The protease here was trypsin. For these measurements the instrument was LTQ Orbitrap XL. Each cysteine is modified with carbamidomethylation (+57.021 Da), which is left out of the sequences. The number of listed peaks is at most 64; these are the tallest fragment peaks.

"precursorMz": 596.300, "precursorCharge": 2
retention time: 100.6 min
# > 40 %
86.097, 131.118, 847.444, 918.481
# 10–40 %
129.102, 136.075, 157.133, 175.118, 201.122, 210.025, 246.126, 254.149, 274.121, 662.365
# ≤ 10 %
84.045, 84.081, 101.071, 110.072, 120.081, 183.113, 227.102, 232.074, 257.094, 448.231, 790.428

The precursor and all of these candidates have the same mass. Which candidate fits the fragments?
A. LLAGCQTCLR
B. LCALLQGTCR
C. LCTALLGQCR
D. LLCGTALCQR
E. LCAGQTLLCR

LCAGQTLLCR, candidate E.

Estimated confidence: confident
Fragment matches:
mz,ion
175.12,y1
448.23,y3
662.37,y5
790.43,y6
847.44,y7
918.48,y8
274.12,b2
246.13,a2
232.07,internal-CA
84.05,imm Q-NH3
86.10,imm L/I
101.07,imm Q